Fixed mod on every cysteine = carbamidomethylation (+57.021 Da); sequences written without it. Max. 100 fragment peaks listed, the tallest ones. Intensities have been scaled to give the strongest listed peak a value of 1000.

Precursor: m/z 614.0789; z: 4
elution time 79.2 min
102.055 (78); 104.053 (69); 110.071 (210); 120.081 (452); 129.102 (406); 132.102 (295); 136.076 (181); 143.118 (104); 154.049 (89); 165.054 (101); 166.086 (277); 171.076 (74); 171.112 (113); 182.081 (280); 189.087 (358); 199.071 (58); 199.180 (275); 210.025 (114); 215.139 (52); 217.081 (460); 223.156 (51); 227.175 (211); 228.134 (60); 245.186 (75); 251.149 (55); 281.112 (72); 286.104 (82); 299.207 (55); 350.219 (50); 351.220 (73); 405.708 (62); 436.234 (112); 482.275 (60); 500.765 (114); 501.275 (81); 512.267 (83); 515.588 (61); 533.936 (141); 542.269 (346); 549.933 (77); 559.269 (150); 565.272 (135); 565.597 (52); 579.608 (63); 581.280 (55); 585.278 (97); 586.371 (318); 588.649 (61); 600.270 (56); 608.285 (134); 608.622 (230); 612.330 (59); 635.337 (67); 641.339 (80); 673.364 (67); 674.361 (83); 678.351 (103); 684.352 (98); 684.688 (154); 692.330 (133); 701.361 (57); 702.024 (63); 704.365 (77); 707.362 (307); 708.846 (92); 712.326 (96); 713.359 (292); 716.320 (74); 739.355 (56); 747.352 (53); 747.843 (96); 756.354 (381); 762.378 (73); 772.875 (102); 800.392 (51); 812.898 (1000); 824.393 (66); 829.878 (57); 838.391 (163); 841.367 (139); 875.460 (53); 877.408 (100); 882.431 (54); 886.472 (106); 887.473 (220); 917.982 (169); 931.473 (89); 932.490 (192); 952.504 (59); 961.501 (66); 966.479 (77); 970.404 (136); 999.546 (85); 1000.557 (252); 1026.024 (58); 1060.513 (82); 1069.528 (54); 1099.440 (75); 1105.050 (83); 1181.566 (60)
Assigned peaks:
- y1, 132.102
- y2, 245.186
- b6, 600.270
- b7, 713.359
- b8++, 405.708
- b17+++, 588.649
- b18++, 917.982
- b18+++, 612.330
- b19++, 961.501
- b19+++, 641.339
- b20++, 1026.024
- b20+++, 684.352
- b21++, 1069.528
- b22++, 1105.050
- y2-H2O, 227.175
- y14-H2O++, 707.362
- b19-H2O++, 952.504
- imm. E, 102.055
- b20+++ iso1, 684.688
Rank 1: KGGQDNIPVLKRDVAGDASESALL (0.90)
Modified residues: none | Molecular formula: C104H177N31O37 | Matched intensity: 17% | Bond coverage: 10 of 23 | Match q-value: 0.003 | Source protein: Sodium/potassium-transporting ATPase subunit alpha-3 (ATP1A3, P13637) | Residues: 424-447 | Observed mass: 2452.286 Da | Residues whose order the peaks leave open: K1-N6, V9-D17

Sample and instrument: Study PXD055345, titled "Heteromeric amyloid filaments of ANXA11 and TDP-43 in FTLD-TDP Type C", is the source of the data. The sample originates from Homo sapiens. Recorded for this sample: material: prefrontal cortex, sarkosyl-insoluble filament extract; clinical group: FTLD-TDP type C; extract: sarkosyl-insoluble, chymotrypsin digest; fraction: 4. The digestion used chymotrypsin. Setup: Q Exactive Plus, HCD.